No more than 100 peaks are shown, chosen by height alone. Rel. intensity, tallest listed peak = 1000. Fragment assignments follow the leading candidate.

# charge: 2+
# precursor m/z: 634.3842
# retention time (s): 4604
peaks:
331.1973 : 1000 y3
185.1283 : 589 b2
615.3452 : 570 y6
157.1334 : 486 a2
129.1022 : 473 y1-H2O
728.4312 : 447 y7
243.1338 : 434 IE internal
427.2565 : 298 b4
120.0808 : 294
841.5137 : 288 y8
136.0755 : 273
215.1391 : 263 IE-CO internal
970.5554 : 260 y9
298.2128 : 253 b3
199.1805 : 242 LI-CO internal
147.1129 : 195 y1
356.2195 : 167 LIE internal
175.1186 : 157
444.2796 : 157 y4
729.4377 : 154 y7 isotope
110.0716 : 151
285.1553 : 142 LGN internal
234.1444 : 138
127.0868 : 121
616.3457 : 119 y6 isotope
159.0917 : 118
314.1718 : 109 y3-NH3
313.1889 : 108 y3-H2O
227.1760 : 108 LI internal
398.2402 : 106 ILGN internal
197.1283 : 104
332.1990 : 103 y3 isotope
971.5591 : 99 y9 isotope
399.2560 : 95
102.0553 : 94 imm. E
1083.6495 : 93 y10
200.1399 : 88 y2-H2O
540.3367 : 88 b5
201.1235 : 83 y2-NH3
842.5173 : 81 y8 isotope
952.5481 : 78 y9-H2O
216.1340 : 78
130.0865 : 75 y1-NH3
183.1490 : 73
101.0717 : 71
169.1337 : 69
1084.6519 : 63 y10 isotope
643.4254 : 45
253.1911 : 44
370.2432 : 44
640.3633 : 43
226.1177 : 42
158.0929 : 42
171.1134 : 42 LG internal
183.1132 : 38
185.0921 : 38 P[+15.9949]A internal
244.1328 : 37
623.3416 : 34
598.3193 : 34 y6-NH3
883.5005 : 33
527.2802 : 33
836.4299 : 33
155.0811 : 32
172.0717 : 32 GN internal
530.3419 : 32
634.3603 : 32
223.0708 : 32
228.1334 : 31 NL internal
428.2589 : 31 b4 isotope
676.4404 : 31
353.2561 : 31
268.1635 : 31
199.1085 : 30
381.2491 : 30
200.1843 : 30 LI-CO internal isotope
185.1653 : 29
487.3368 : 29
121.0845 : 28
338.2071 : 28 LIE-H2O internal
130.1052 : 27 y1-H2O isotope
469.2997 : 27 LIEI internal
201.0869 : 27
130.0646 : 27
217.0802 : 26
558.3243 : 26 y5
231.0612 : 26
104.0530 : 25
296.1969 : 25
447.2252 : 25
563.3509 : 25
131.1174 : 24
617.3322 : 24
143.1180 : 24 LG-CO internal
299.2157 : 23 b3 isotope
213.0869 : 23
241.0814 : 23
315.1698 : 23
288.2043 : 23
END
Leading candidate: ALIEILGNLP[+15.9949]AK (prob. 65%) / something unlisted (prob. 35%)
Precursor neutral mass: 1266.754 Da

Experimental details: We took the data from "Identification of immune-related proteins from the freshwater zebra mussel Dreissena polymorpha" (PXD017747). Species sampled: Dreissena polymorpha. Cleavage enzyme: trypsin. The mass spectrometer used for acquisition was Q Exactive HF.